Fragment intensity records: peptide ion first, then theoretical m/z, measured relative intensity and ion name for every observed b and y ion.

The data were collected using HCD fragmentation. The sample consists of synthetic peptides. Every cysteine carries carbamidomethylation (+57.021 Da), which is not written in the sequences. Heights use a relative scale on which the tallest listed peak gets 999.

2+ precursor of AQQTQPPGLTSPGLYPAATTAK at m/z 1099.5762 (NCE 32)
147.113 30 y1
200.103 220 b2
218.150 40 y2
319.198 60 y3
328.162 220 b3
420.245 70 y4
429.209 150 b4
491.282 40 y5
557.268 70 b5
562.320 10 y6
654.321 30 b6
659.372 420 y7
772.920 50 y16^2
821.446 999 y17^2
822.436 140 y8
921.479 30 b9
935.520 10 y9
992.541 20 y10
1089.594 280 y11
1176.626 100 y12
1277.674 90 y13
1390.758 20 y14
1447.779 70 y15
1544.832 110 y16
1641.885 539 y17

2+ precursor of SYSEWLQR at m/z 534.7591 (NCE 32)
175.119 90 y1
251.103 160 b2
303.178 90 y2
338.135 30 b3
416.262 160 y3
602.341 350 y4
731.383 160 y5
818.416 999 y6
981.479 20 y7

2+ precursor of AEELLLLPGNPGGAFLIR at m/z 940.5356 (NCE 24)
175.119 10 y1
201.087 20 b2
330.130 50 b3
443.214 100 b4
549.806 20 y11^2
556.298 190 b5
606.348 30 y12^2
669.382 410 b6
782.466 190 b7
830.488 80 y8
944.531 10 y9
1001.553 20 y10
1098.605 999 y11
1211.690 180 y12
1324.774 80 y13
1437.858 20 y14

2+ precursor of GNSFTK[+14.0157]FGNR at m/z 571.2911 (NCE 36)
172.072 539 b2
175.119 350 y1
259.104 440 b3
289.162 20 y2
318.185 170 y5^2
346.183 380 y3
368.709 330 y6^2
406.172 10 b4
442.243 370 y7^2
485.759 649 y8^2
493.252 999 y4
507.220 10 b5
542.780 220 y9^2
635.362 569 y5
736.410 899 y6
796.399 110 b7
853.420 20 b8
883.478 340 y7
967.463 80 b9
970.510 330 y8

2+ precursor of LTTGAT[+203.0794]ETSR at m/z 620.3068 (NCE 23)
175.119 30 y1
215.139 999 b2
262.151 60 y2
316.187 30 b3
363.199 120 y3
373.208 50 b4
444.245 100 b5
492.241 170 y4
513.241 270 y8^2
563.765 70 y9^2
796.368 180 y5
867.405 90 y6
924.427 410 y7
1025.475 779 y8
1126.522 50 y9

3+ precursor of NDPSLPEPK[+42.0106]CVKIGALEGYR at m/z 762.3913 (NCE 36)
175.119 30 y1
230.077 130 b2
327.130 20 b3
395.204 100 y3
524.246 30 y4
633.337 30 y11^2
637.330 20 y5
708.367 60 y6
718.390 100 y12^2
765.389 310 y7
766.916 999 y13^2
831.438 50 y14^2
878.473 250 y8
879.964 340 y15^2
936.506 20 y16^2
1006.568 210 y9
1105.636 120 y10
1265.667 240 y11
1435.773 20 y12
1532.825 120 y13

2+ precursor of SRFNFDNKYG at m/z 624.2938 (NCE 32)
239.103 150 y2
244.140 100 b2
367.198 60 y3
391.209 40 b3
481.241 50 y4
505.252 250 b4
586.778 350 b9^2
596.267 20 y5
652.320 220 b5
767.347 999 b6
881.390 569 b7
1009.485 410 b8

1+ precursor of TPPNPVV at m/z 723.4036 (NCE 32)
199.108 80 b2
217.155 20 y2
296.160 30 b3
314.207 999 y3
410.203 180 b4
428.250 100 y4
507.256 50 b5
525.303 639 y5
606.325 50 b6

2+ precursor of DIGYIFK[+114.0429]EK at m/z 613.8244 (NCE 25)
147.113 30 y1
229.118 260 b2
276.155 40 y2
286.140 230 b3
389.727 40 y5^2
449.203 210 b4
471.258 30 y6^2
499.769 150 y7^2
518.293 100 y3
556.311 60 y8^2
562.287 70 b5
665.362 509 y4
709.356 10 b6
778.446 539 y5
941.509 150 y6
951.493 20 b7
998.531 999 y7
1080.536 10 b8

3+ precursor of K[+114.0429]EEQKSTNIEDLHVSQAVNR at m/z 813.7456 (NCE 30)
175.119 110 y1
372.188 110 b2
455.746 400 y8^2
501.230 90 b3
512.288 370 y9^2
569.802 120 y10^2
587.326 120 y5
634.323 130 y11^2
674.358 999 y6
708.834 180 b11^2
765.376 180 b12^2
773.426 629 y7
798.410 150 y14^2
833.905 599 b13^2
841.926 220 y15^2
883.439 250 b14^2
905.974 240 y16^2
910.485 420 y8
1034.525 190 y18^2
1267.639 150 y11
1529.744 200 b12

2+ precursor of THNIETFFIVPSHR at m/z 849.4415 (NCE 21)
175.119 70 y1
239.114 519 b2
353.157 180 b3
466.241 290 b4
496.263 999 y4
696.331 80 b6
708.415 130 y6
730.388 210 y12^2
798.918 140 y13^2
843.400 180 b7
855.484 230 y7
990.468 160 b8
1002.552 130 y8
1103.552 460 b9
1202.620 649 b10
1232.642 320 y10
1345.726 220 y11
1459.769 420 y12
1523.764 40 b13